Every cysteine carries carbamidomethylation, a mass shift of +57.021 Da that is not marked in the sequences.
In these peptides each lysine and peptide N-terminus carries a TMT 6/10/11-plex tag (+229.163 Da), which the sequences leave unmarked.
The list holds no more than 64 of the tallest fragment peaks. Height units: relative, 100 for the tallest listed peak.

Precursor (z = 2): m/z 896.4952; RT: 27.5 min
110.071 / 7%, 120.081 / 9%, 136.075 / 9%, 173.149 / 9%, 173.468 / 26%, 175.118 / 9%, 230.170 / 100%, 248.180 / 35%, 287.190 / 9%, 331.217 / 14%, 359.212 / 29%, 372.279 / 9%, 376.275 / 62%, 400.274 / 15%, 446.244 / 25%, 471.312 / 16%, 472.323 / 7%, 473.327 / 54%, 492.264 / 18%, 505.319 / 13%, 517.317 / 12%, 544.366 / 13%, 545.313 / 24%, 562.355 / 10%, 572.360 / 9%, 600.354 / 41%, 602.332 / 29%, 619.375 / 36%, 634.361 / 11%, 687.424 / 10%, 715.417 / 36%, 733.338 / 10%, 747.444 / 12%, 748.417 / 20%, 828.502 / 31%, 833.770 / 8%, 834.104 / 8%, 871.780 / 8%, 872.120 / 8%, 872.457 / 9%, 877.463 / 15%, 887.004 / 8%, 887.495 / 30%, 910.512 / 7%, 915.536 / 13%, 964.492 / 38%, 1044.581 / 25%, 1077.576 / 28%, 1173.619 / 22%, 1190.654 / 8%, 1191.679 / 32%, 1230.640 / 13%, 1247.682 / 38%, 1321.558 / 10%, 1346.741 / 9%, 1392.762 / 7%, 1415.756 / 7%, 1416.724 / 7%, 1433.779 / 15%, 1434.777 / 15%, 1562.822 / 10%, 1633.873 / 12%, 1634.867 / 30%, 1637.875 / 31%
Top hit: ESVGLLSEEGWK
Confidence: firm
Elemental formula: C75[13C]8H132N16[15N]2O25; Calculated mass: 1790.9820 Da; Mass error: -3.4 ppm; Explained intensity: 57%; Backbone bonds with an ion: 11 of 11; Species: Chaetomium thermophilum; Neutral mass: 1790.976 Da; Order not shown by the fragments: none
Ion assignments: 230.170 cleaved tag | 376.275 y1 | 964.492 y6 | 1247.682 y9 | 619.375 y3 | 715.417 b5 | 828.502 b6 | 887.495 precursor-H2O++ | 602.332 b4 | 359.212 b1 | 1077.576 y7 | 1044.581 b8 | 446.244 b2 | 545.313 b3 | 1173.619 b9 | 748.417 y4 | 1434.777 y11 isotope | 877.463 y5 | 1433.779 y11 | 331.217 a1 | 1230.640 b10 | 915.536 b7 | 517.317 a3 | 687.424 a5 | 562.355 y2 | 1346.741 y10 | 1190.654 y8 | 1416.724 b11
Probably mixed in: GIAEPTFVLEEK, charge 2, m/z 896.02; its peaks: 400.274 b2 | 471.312 b3 | 505.319 y2 | 600.354 b4 | 634.361 y3 | 747.444 y4 | 1191.679 y8 | 1415.756 b11

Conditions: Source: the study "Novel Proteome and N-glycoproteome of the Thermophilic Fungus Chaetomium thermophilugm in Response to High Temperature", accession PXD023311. The sample is from Thermochaetoides thermophila. Recorded for this sample: strain: CGMCC 3.17990; material: mycelium; medium: CCM medium; time: 3 days growth; temperature: 30, 50 and 55 °C mixed in one TMT set; fraction: 13. Proteins were digested with trypsin. Peptides were fragmented with HCD and the spectra were recorded on Q Exactive Plus.